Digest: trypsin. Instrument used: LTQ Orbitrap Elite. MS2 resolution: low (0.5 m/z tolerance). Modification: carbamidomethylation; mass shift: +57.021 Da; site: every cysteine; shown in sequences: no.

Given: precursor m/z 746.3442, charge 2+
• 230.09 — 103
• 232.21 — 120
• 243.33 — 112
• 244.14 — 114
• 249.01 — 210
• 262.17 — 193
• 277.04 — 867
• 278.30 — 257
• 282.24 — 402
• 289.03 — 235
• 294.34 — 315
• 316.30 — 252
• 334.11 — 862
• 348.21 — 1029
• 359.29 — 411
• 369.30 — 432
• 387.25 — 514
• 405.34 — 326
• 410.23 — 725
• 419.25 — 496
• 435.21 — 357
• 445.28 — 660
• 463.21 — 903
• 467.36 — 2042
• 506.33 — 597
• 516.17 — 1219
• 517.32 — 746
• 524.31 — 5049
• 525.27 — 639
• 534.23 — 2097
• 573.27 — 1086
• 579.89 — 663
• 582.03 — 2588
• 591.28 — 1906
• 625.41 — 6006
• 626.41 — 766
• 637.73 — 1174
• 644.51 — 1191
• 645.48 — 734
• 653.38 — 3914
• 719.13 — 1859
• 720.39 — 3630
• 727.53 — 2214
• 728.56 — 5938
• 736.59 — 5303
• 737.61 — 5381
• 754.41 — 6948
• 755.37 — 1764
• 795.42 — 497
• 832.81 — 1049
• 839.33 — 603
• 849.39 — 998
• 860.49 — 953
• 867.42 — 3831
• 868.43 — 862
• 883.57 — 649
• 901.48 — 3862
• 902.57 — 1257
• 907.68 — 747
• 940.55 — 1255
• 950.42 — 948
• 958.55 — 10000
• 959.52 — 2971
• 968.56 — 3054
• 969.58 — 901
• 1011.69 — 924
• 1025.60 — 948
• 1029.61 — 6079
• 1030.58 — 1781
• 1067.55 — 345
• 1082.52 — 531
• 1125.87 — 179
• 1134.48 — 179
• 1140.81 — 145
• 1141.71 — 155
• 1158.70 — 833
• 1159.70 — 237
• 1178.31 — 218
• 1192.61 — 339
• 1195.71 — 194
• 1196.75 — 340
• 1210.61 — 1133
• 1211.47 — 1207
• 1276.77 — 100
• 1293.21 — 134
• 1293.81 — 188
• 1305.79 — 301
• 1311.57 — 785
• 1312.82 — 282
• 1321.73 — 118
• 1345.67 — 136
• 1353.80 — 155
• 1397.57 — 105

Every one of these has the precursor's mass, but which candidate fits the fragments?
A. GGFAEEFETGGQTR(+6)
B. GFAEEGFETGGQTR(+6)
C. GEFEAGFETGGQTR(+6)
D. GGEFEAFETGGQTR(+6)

Candidate C. b and y ions with a match: 19 for A, 18 for B, 23 for C and 15 for D.

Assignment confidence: 99%
Assigned peaks:
282.24  y_2+
316.30  b_3-H2O+
334.11  b_3+
410.23  y_3+
435.21  a_4+
445.28  b_4-H2O+
463.21  b_4+
467.36  y_4+
516.17  b_5-H2O+
524.31  y_5+
525.27  y_5+ iso1
534.23  b_5+
573.27  b_6-H2O+
579.89  y_11++
591.28  b_6+
625.41  y_6+
626.41  y_6+ iso1
644.51  y_12-H2O++
653.38  y_12++
720.39  b_7-H2O+
737.61  p-H2O++
754.41  y_7+
755.37  y_7+ iso1
839.33  a_8+
849.39  b_8-H2O+
867.42  b_8+
868.43  b_8+ iso1
883.57  y_8-H2O+
901.48  y_8+
902.57  y_8+ iso1
940.55  y_9-H2O+
950.42  b_9-H2O+
958.55  y_9+
959.52  y_9+ iso1
968.56  b_9+
969.58  b_9+ iso1
1025.60  b_10+
1029.61  y_10+
1030.58  y_10+ iso1
1082.52  b_11+
1158.70  y_11+
1159.70  y_11+ iso1
1192.61  b_12-H2O+
1210.61  b_12+
1305.79  y_12+
1311.57  b_13+